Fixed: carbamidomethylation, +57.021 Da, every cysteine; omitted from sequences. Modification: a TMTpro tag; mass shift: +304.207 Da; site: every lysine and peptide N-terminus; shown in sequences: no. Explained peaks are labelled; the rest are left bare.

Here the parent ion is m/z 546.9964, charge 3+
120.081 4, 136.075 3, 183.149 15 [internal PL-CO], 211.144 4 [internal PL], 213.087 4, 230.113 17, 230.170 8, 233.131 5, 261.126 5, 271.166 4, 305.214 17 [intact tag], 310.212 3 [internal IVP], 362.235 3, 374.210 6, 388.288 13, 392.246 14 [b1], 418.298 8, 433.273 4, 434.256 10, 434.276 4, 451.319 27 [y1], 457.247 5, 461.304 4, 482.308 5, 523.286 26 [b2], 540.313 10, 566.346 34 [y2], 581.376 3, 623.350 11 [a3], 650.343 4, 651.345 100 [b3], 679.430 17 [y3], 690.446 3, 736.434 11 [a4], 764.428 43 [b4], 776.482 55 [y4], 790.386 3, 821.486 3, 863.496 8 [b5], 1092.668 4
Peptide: SMQIVPLDK
Match probability: 99%
Chemical formula: C61[13C]14H129N13[15N]4O20S
Share of listed intensity explained: 73%
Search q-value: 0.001
Organism: Mus musculus

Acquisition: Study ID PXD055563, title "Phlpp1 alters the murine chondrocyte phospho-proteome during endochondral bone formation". Derived from Mus musculus. The sample: material: chondrocytes; extract: total protein (unenriched); fraction: 01. Protein cleavage by trypsin. Note that the instrument was Orbitrap Fusion Lumos.